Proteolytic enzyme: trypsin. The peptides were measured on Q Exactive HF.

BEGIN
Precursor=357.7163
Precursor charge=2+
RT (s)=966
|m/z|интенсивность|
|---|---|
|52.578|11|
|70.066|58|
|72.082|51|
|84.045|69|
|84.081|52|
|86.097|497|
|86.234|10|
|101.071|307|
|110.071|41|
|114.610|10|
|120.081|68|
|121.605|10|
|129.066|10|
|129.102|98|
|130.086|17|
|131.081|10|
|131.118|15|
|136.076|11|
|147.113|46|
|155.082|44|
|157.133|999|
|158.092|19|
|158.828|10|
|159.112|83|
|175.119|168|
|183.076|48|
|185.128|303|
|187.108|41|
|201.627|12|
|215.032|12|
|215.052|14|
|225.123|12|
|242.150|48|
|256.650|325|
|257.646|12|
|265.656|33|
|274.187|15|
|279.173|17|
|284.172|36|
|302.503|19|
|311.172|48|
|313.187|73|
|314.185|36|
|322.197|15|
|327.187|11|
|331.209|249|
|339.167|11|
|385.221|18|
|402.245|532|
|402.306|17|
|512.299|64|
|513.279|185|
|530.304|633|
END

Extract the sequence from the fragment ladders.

The precursor's neutral mass is 713.418 Da, given m/z 357.7163 and charge 2+.

y ions: C-terminus first, starting mass water plus a proton (19.018):
y1 175.119: +156.101 = R
y2 274.187: +99.068 = V
y3 331.209: +57.022 = G
y4 402.245: +71.036 = A
y5 530.304: +128.059 = Q
From the end of the y ladder to the whole peptide (MH+): 184.12 = a gap consistent with A + L/I

b ions in order from the N-terminus, measured from a proton (1.007):
b2 185.128: +184.121 = a gap consistent with A + L/I
b3 313.187: +128.059 = Q

Reading, N- to C-terminus: [184.121 Da]QAGVR (unresolved stretches are given as masses).

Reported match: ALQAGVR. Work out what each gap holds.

Gap 184.121 -> AL (184.121)
Peptide mass: 713.418 Da (calculated).

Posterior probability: 99%
Matched peaks: 72.082 [V immonium], 84.045 [Q-NH3 immonium], 86.097 [L/I immonium], 101.071 [Q immonium], 129.066 [internal-AG], 157.133 [a2], 158.092 [y1-NH3], 175.119 [y1], 185.128 [b2], 201.627 [y4++], 242.150 [internal-LQ], 265.656 [y5++], 274.187 [y2], 313.187 [b3], 314.185 [y3-NH3], 322.197 [y6++], 331.209 [y3], 385.221 [y4-NH3], 402.245 [y4], 513.279 [y5-NH3], 530.304 [y5]